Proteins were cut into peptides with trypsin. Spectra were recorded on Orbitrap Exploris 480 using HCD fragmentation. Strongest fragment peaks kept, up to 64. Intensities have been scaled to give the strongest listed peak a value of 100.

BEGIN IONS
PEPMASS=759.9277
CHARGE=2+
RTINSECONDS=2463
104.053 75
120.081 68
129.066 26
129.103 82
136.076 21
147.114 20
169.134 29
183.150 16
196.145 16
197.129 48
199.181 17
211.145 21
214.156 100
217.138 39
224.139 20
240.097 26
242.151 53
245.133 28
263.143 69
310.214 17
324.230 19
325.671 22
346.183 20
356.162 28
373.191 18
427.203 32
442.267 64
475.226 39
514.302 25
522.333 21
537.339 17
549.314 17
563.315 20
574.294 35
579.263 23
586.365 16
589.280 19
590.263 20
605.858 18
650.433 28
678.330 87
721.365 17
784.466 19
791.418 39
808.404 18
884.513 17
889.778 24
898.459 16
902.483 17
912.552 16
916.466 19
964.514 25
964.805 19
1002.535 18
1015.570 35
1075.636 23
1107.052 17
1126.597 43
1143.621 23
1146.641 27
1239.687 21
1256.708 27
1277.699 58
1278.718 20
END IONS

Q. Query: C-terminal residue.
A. That is leucine or isoleucine (L/I).

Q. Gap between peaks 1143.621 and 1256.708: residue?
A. They sit 113.087 apart, and that matches leucine or isoleucine (L/I) (residue mass 113.084).

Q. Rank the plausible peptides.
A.
1. QIMAYKPTPILML (99%)

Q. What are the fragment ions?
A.
m/z 104.053: M immonium
m/z 136.076: Y immonium
m/z 214.156: a(2)+
m/z 224.139: b(2)-H2O+
m/z 242.151: b(2)+
m/z 245.133: y(2)-H2O+
m/z 263.143: y(2)+
m/z 324.230: internal PIL
m/z 356.162: b(3)-NH3+
m/z 373.191: b(3)+
m/z 427.203: b(4)-NH3+
m/z 522.333: internal PTPIL
m/z 563.315: b(10)-H2O++
m/z 586.365: y(5)+
m/z 589.280: b(5)-H2O+
m/z 590.263: b(5)-NH3+
m/z 784.466: y(7)+
m/z 912.552: y(8)+
m/z 916.466: b(8)-NH3+
m/z 1075.636: y(9)+
m/z 1126.597: b(10)-NH3+
m/z 1143.621: b(10)+
m/z 1239.687: b(11)-NH3+
m/z 1256.708: b(11)+
m/z 1277.699: y(11)+

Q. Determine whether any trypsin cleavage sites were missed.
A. The peptide contains none.

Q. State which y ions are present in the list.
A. y2, y5, y7, y8, y9 and y11.

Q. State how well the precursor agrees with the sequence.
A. The calculated value is m/z 759.9248, and the resulting error is +3.9 ppm.